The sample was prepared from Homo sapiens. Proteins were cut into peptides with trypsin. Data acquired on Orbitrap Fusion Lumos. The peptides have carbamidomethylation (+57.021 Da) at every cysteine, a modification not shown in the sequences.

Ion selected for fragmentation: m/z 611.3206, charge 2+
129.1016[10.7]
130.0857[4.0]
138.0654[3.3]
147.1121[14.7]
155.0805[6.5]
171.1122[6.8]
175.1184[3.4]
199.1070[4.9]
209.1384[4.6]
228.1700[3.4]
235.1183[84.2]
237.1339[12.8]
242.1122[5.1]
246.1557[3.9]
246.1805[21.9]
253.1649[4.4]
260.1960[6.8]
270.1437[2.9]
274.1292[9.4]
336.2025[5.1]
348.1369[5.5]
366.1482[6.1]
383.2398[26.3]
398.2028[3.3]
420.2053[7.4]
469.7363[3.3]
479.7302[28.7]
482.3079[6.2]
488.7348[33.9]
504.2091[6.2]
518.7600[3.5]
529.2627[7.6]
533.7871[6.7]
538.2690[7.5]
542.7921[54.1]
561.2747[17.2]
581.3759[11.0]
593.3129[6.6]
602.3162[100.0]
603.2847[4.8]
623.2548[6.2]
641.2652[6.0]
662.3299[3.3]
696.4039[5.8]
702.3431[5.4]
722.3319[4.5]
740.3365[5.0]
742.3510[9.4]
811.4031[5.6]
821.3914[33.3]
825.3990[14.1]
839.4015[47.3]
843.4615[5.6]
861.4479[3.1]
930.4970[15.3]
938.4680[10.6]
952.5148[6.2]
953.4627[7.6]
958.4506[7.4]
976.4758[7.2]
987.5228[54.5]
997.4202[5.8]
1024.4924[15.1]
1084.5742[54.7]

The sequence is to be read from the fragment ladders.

Neutral precursor mass: 1220.627 Da, from m/z 611.3206 at charge 2+.

The y series goes from the C-terminus, and its starting value is water plus a proton (19.018):
y1 147.1121: +128.0943 = K
y2 246.1805: +99.0684 = V
y3 383.2398: +137.0593 = H
y4 482.3079: +99.0681 = V
y5 581.3759: +99.0680 = V
y6 696.4039: +115.0280 = D
y8 930.4970: +234.0931 = maybe A + Y, or F + S, or H + P; order not shown
y9 987.5228: +57.0258 = G
y10 1084.5742: +97.0514 = P
How far from the last y ion to MH+? 137.06 = H

b series, reading in from the N-terminus, initial value a proton (1.007):
b2 235.1183: +234.1110 = maybe A + Y, or F + S, or H + P; order not shown
b 641.2652: +406.1469 = residues left unassigned
b 740.3365: +99.0713 = V
b 839.4015: +99.0650 = V
The gap from the last b ion to the whole peptide (MH+, less water) is 364.22, which corresponds to residues left unassigned

These singly charged ions give only part of the sequence: HPG(234.0931 Da)DVVHVK.

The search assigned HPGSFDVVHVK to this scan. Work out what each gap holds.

234.0931: SF, 234.100 by calculation
The whole peptide comes to 1220.630 Da, against 1220.627 measured.

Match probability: 99%
Fragment annotation: 129.1016 = y1-H2O, 130.0857 = y1-NH3, 147.1121 = y1, 155.0805 = internal PG, 209.1384 = internal VH-CO, 228.1700 = y2-H2O, 235.1183 = b2, 237.1339 = internal VH, 242.1122 = internal PGS, 246.1805 = y2, 274.1292 = b3-H2O, 336.2025 = internal VVH, 383.2398 = y3, 420.2053 = b8++, 479.7302 = b9-H2O++, 482.3079 = y4, 488.7348 = b9++, 504.2091 = internal PGSFD, 529.2627 = b10-H2O++, 533.7871 = y10-H2O++, 538.2690 = b10++, 542.7921 = y10++, 581.3759 = y5, 602.3162 = precursor-H2O++, 623.2548 = b6-H2O, 641.2652 = b6, 696.4039 = y6, 740.3365 = b7, 811.4031 = a8, 821.3914 = b8-H2O, 839.4015 = b8, 930.4970 = y8, 958.4506 = b9-H2O, 987.5228 = y9, 1084.5742 = y10